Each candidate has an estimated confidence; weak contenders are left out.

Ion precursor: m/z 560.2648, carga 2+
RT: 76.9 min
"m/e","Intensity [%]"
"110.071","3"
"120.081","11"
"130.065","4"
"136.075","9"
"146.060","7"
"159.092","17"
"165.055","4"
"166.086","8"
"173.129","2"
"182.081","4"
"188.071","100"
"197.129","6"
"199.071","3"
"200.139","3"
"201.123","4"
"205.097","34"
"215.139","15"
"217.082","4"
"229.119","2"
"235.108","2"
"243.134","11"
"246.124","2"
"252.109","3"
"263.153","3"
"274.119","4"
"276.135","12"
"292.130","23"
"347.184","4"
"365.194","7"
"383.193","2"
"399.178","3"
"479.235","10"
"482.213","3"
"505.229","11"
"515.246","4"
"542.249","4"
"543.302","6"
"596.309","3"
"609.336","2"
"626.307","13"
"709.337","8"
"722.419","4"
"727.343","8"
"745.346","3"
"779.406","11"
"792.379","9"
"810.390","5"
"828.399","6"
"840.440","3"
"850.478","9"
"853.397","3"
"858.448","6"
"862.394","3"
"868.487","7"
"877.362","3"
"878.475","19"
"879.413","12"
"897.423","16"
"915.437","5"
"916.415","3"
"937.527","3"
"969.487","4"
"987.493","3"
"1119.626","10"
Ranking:
* NIHNFTTSW, 0.99
PTMs: none
Error: +0.5 ppm
Bonds covered: 6 of 8
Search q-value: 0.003
Residues the ladder does not order: N1-H3
Annotation: imm(H) = 110.071, imm(F) = 120.081, imm(W) = 159.092, a(2) = 200.139, y(1) = 205.097, y(2)-H2O = 274.119, y(2) = 292.130, b(3)-H2O = 347.184, b(3) = 365.194, int HNF = 399.178, b(4) = 479.235, b(5) = 626.307, b(6)-H2O = 709.337, b(6) = 727.343, b(7)-H2O = 810.390, b(7) = 828.399, b(8)-H2O = 897.423, b(8) = 915.437

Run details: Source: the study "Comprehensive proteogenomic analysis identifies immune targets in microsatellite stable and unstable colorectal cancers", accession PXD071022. Organism of origin: Homo sapiens. No protease step here; the peptides were measured undigested. These spectra were measured on Orbitrap Ascend.